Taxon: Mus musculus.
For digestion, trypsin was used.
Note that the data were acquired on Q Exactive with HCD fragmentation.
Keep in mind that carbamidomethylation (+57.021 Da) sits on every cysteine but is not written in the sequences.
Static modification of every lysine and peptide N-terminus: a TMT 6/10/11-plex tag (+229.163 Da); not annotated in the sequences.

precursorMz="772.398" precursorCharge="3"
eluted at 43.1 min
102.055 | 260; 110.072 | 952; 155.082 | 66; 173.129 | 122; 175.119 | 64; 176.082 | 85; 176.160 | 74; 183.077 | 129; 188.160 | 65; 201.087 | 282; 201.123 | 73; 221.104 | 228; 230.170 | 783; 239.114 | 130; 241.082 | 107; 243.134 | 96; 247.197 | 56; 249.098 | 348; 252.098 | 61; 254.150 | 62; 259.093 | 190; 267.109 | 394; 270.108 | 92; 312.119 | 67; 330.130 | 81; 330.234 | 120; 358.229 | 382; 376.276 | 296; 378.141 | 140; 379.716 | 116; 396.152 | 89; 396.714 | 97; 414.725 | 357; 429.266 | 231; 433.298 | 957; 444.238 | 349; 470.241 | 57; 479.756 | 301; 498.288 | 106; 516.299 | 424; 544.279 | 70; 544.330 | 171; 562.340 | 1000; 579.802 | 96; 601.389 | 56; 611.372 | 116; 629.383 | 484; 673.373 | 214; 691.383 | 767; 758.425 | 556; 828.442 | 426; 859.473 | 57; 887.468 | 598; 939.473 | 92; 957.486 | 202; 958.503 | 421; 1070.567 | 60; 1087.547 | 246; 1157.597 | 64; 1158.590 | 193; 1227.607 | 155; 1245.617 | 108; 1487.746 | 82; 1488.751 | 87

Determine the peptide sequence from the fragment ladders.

The neutral mass calculated from the precursor m/z 772.398 and charge 3+ is 2314.172 Da.

From a start of water plus a proton (19.018), the y ions read from the C-terminal end:
y1 376.276: +357.258 = K(+229.16)
y2 433.298: +57.022 = G
y3 562.340: +129.042 = E
y4 691.383: +129.043 = E
y5 828.442: +137.059 = H
y6 957.486: +129.044 = E
y7 1070.567: +113.081 = L/I
y8 1157.597: +87.030 = S
How far from the last y ion to MH+? 1157.58 = a gap of unknown composition

b series, read from the N-terminus, starting from a proton (1.007):
b1 358.229: +357.222 = Q with the terminal +229.16
b2 429.266: +71.037 = A
b3 516.299: +87.033 = S
b4 629.383: +113.084 = L/I
b5 758.425: +129.042 = E
b6 887.468: +129.043 = E
b7 958.503: +71.035 = A
b8 1087.547: +129.044 = E
b9 1158.590: +71.043 = A
b10 1245.617: +87.027 = S
b12 1487.746: +242.129 = perhaps E + L/I (order unknown)

Result: QASLEEAEASLEHEEGK, 2314.169 Da (calculated). The mass differences alone cannot distinguish L from I.

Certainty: near certain, 99%
Ions assigned: 376.276 is y1; 433.298 is y2; 562.340 is y3; 691.383 is y4; 828.442 is y5; 414.725 is y5(2+); 957.486 is y6; 1070.567 is y7; 1157.597 is y8; 358.229 is b1; 429.266 is b2; 516.299 is b3; 629.383 is b4; 758.425 is b5; 887.468 is b6; 958.503 is b7; 1087.547 is b8; 1158.590 is b9; 1245.617 is b10; 1487.746 is b12; 544.330 is y3-H2O; 673.373 is y4-H2O; 939.473 is y6-H2O; 470.241 is y6-H2O(2+); 498.288 is b3-H2O; 611.372 is b4-H2O; 1227.607 is b10-H2O; 330.234 is a1; 601.389 is a4; 859.473 is a6; 173.129 is internal-SL-CO; 183.077 is internal-EA-H2O; 201.087 is internal-EA; 201.123 is internal-SL; 239.114 is internal-EH-CO; 241.082 is internal-EE-H2O; 243.134 is internal-LE; 249.098 is internal-EH-H2O; 259.093 is internal-EE; 267.109 is internal-EH; 312.119 is internal-EEA-H2O; 330.130 is internal-EEA; 378.141 is internal-EHE-H2O; 396.152 is internal-EHE; 102.055 is immonium E; 110.072 is immonium H; 230.170 is whole tag; 1488.751 is b12 isotope